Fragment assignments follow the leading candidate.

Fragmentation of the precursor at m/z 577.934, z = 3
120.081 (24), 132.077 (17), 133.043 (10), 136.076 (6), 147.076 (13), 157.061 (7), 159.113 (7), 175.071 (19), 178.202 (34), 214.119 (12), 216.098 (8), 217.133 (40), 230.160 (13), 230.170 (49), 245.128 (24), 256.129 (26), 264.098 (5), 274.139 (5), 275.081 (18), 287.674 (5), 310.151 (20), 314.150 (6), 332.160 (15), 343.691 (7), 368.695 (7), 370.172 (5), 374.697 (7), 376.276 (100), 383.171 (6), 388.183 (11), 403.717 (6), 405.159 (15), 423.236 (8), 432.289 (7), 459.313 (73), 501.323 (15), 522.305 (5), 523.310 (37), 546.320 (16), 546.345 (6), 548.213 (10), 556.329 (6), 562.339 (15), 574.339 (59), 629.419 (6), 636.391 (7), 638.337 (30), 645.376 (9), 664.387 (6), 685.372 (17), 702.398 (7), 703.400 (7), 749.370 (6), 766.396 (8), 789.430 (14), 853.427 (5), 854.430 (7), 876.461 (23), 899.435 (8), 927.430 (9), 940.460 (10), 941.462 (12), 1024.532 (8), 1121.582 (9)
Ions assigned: 120.081 imm. F | 133.043 imm. C(cam) | 147.076 a2 | 157.061 b2-18 | 175.071 b2 | 230.170 intact tag | 256.129 b3-18 | 274.139 b3 | 314.150 internal PFS-18 | 332.160 internal PFS | 370.172 b4-18 | 374.697 y4-18^2 | 376.276 y1 | 388.183 b4 | 405.159 internal C(cam)PF | 459.313 y2-64 | 523.310 y2 | 548.213 b5 | 574.339 y3-64 | 638.337 y3 | 702.398 y4-64 | 749.370 y4-17 | 766.396 y4 | 789.430 y5-64 | 853.427 y5 | 876.461 y6-64 | 940.460 y6
Candidate: SSVNC(cam)PFSSQDM(ox)K(tmt)
How sure: almost certain, 99%
Mods: carbamidomethylation on C5, oxidation on M12 and a TMT 6/10/11-plex tag on K13; Molecular formula: C68[13C]4H115N18[15N]O26S2; Intensity explained: 59%; Backbone bonds with an ion: 10 of 12; Source protein: ATP-dependent RNA helicase A (Dhx9, O70133); Position in protein: 1027-1039; Protein's organism: Mus musculus; Residues the ladder does not order: P6-F7

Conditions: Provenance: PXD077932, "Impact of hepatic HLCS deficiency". Sample origin: Mus musculus. Sample details: run type: fraction series; material: liver; genotype: Hlcs floxed; time: 24 h fasted; tmt mix: eGFP-injected control and iCre-injected Hlcs liver knockout; fraction: 10. The digestion used trypsin. Instrument: Orbitrap Fusion Lumos, HCD.